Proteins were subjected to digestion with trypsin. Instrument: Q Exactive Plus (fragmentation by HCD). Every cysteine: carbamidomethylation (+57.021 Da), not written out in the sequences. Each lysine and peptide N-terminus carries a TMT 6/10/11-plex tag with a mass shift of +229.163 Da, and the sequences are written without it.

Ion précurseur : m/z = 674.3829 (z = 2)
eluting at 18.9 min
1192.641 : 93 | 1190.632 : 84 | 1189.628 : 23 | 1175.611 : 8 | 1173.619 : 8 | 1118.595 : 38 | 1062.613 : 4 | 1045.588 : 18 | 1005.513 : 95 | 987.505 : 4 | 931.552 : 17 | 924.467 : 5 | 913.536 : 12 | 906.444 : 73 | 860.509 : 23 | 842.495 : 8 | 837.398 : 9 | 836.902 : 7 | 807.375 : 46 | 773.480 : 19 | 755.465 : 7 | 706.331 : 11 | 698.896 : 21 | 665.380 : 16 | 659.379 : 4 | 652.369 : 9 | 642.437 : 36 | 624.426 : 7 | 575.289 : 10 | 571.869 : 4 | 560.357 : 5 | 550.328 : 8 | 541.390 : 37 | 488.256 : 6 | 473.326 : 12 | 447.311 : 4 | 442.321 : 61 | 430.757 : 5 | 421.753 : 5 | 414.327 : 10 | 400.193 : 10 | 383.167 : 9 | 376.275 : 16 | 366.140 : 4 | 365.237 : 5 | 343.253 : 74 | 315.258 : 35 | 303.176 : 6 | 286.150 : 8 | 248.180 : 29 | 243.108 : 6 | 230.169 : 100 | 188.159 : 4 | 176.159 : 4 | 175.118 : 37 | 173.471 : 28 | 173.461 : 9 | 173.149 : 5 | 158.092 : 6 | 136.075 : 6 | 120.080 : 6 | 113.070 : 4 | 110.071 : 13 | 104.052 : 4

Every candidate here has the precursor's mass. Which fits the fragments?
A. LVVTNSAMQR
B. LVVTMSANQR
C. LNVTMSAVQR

Best fit: B
Matched ions (b and y): 11 for A, 16 for B and 5 for C.

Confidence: 99%
Peak identities: 104.052 = imm(M), 158.092 = y1-NH3, 175.118 = y1, 230.169 = whole tag, 243.108 = NQ internal, 286.150 = y2-NH3, 303.176 = y2, 315.258 = a1, 343.253 = b1, 400.193 = y3-NH3, 414.327 = a2, 442.321 = b2, 488.256 = y4, 541.390 = b3, 575.289 = y5, 624.426 = b4-H2O, 642.437 = b4, 665.380 = parent-H2O^2, 706.331 = y6, 755.465 = b5-H2O, 773.480 = b5, 807.375 = y7, 842.495 = b6-H2O, 860.509 = b6, 906.444 = y8, 913.536 = b7-H2O, 931.552 = b7, 987.505 = y9-H2O, 1005.513 = y9, 1045.588 = b8